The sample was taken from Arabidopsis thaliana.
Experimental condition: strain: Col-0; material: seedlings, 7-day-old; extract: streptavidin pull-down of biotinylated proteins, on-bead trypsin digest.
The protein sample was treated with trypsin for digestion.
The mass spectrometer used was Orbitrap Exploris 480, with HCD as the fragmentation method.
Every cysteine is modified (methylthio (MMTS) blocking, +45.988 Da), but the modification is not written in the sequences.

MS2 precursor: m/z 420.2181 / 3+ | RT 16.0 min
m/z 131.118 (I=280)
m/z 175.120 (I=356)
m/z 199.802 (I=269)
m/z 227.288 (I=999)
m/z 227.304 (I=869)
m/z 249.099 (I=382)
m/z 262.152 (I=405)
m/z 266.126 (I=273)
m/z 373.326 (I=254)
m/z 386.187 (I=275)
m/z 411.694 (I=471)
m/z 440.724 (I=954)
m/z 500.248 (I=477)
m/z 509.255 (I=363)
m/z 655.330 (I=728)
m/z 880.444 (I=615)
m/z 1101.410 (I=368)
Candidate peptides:
1) LQHPQQQHSR (confidence 0.99)
Formula: C52H83N21O16
Mass error: -0.2 ppm
Explained intensity: 50%
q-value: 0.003
Neutral mass: 1257.632 Da
Matched peaks:
175.120 → y1
262.152 → y2
266.126 → internal-QH
440.724 → y7^2
500.248 → y8-H2O^2
509.255 → y8^2
655.330 → y5
880.444 → y7